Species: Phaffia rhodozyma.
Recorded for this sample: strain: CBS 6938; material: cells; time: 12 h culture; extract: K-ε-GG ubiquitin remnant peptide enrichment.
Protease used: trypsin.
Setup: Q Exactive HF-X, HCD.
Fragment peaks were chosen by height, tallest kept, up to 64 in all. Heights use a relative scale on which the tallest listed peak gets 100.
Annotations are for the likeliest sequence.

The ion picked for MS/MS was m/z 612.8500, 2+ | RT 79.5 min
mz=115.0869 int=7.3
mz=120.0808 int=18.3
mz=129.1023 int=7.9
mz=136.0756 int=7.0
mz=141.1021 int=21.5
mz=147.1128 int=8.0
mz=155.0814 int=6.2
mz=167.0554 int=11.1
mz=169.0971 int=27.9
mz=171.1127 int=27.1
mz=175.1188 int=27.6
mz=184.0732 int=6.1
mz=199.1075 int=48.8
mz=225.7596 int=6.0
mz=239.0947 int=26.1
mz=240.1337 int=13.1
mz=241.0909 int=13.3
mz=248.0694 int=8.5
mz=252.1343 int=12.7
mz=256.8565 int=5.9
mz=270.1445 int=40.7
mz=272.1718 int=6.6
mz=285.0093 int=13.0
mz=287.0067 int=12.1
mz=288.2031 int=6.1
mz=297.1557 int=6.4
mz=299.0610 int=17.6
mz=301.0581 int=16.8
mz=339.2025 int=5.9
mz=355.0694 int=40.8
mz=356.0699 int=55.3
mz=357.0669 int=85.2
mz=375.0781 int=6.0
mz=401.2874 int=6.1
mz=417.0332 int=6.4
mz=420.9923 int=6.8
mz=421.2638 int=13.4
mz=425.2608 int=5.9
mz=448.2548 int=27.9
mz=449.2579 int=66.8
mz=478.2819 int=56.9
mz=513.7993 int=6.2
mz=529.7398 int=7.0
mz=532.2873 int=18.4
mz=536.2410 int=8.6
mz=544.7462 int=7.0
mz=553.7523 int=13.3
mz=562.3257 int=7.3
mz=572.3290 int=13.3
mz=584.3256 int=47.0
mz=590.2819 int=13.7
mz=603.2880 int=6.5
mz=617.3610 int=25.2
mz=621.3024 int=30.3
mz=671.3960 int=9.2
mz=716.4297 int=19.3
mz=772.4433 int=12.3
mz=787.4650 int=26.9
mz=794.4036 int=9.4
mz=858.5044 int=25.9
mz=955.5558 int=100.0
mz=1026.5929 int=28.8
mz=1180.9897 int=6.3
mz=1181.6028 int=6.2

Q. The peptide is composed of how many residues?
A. Peptide length = 12 residues.

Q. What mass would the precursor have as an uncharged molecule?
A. M = (m/z − 1.00728) × 2 = 1223.685 Da.

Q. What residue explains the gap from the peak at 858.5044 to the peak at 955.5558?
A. Measured gap 97.0514 versus residue mass 97.0528: a match to proline (P).

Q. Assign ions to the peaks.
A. y1 175.1188, y2 288.2031, y3 401.2874, y5 617.3610, y6 716.4297, y7 787.4650, y8 858.5044, y9 955.5558, y9++ 478.2819, y10 1026.5929, y10++ 513.7993, y11++ 562.3257, b2 199.1075, b3 270.1445, b3-H2O 252.1343, a2 171.1127, internal-APA 240.1337, internal-PAAV 339.2025

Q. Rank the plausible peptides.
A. TPAPAAVSELLR [0.99]

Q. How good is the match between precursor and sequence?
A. The calculated m/z is 612.8510, so the error is -1.6 ppm.

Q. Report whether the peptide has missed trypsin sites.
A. Count: 0.